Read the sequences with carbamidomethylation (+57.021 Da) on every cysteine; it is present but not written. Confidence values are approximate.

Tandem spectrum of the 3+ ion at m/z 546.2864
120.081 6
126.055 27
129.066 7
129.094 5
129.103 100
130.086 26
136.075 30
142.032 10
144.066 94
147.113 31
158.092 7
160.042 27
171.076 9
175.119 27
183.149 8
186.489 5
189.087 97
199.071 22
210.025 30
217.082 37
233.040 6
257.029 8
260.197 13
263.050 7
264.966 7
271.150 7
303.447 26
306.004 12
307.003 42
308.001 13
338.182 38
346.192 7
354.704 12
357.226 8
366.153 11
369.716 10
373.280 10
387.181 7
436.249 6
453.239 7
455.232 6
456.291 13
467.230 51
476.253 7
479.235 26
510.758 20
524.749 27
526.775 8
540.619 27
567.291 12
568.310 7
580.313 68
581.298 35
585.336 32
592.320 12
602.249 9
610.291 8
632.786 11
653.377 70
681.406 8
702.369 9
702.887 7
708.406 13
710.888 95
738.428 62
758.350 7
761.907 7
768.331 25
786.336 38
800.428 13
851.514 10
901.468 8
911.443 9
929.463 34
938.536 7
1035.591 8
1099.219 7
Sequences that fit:
#1 DTDNRPSIGGNHLLK - 99%
Mods: none
Precursor error: +2.7 ppm
From protein: Guanylate kinase-associated protein mars (Dvir\GJ19758, B4MCM0)
Organism: Drosophila virilis
Measured neutral mass: 1635.837 Da
Fragment matches:
- y1-H2O, 129.103
- y1-NH3, 130.086
- y1, 147.113
- a2, 189.087
- b2-H2O, 199.071
- b2, 217.082
- y2, 260.197
- internal GGNH, 366.153
- y7++, 369.716
- y3, 373.280
- internal NRPS, 455.232
- b5, 602.249
- b12++, 632.786
- y12++, 653.377
- y6, 681.406
- y13-NH3++, 702.369
- y13++, 710.888
- y7, 738.428
- b7-H2O, 768.331
- b7, 786.336
- y8, 851.514
- y9, 938.536
- y10, 1035.591

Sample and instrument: This one is from Drosophila virilis. The peptides come from proteins digested with trypsin. The peptide ions were fragmented by HCD; the mass spectrometer was Q Exactive HF.